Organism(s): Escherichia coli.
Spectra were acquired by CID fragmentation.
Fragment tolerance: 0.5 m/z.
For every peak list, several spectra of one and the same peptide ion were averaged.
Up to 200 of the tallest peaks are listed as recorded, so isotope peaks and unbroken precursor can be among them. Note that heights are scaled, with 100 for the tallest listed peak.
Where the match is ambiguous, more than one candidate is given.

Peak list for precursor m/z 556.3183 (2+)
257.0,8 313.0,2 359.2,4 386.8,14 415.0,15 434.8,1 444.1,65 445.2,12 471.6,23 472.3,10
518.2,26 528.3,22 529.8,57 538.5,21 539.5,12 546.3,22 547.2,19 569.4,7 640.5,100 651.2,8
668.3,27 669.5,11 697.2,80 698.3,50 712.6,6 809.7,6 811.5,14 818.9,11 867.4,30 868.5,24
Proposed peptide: LMGLGPVPATR, probability 99%
Modifications: none | Molecular formula: C49H86N14O13S | Monoisotopic mass: 1110.6219 Da | Source protein: 3-oxoadipyl-CoA/3-oxo-5,6-dehydrosuberyl-CoA thiolase (paaJ, P0C7L2) | Protein positions: 294-304 | Protein's organism: Escherichia coli | Order not fixed by the main ion series: L1-M2, G3-L4, P8-R11
Ions assigned: b4 (415.0), y4 (444.1), y4 iso1 (445.2), b5 (472.3), b6 (569.4), y6 (640.5), b7-NH3 (651.2), b7 (668.3), y7 (697.2), y9 (867.4)